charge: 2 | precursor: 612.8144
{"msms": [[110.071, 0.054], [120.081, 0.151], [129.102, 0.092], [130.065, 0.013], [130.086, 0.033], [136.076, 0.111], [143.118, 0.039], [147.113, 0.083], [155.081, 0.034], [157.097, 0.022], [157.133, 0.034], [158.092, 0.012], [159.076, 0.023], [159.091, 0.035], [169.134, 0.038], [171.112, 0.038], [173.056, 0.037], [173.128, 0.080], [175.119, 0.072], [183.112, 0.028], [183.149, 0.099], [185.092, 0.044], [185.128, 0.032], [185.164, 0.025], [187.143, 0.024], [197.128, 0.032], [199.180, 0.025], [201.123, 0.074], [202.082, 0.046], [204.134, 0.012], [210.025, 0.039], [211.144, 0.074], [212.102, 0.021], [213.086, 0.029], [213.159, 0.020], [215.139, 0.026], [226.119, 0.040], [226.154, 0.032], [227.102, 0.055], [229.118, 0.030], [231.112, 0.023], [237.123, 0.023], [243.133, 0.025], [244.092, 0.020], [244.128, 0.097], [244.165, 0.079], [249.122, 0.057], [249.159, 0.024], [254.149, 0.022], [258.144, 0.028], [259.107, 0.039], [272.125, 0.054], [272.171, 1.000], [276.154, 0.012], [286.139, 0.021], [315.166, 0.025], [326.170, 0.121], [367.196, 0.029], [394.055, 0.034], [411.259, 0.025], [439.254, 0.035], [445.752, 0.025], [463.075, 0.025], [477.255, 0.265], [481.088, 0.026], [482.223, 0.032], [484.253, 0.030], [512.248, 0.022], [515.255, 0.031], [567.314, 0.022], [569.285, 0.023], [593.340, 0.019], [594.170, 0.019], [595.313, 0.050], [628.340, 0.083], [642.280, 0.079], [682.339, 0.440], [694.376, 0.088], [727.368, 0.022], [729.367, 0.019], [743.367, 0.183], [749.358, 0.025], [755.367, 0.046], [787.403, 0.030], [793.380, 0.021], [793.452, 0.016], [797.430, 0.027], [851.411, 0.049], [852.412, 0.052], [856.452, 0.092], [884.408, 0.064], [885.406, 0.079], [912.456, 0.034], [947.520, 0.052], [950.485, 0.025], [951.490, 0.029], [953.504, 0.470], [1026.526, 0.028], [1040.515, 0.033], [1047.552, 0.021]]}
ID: N[Deamidated]GVPLDLQDPR
Confidence: near certain
Competing matches: none in contention
Modified residues: deamidation on N1
Molecular formula: C52H85N15O19
Calculated monoisotopic mass: 1223.6146 Da
Mass error: -0.3 ppm
Backbone bonds with an ion: 8 of 10
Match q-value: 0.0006
Protein match: Nephrin (NPHS1, O60500)
Precursor neutral mass: 1223.614 Da
Residues whose order the peaks leave open: N1-G2, Q8-D9
Identified fragments: y2 = 272.17 | y8 = 953.50 | internal PLDLQD = 682.34 | y8++ = 477.26 | y6 = 743.37 | internal PLD = 326.17 | a3 = 244.13 | y7 = 856.45 | y5 = 628.34 | y1 = 175.12 | b3 = 272.13 | b2 = 173.06 | internal PLDL = 439.25 | y4 = 515.26 | internal PLDLQ = 567.31 | internal GVP = 254.15 | y1-NH3 = 158.09

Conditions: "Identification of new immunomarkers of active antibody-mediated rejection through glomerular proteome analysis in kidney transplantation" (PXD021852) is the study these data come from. Source species: Homo sapiens. Conditions of this sample: material: laser-microdissected glomeruli from FFPE kidney allograft biopsy. The proteins were cleaved with trypsin. The mass spectrometer was Orbitrap Fusion Lumos.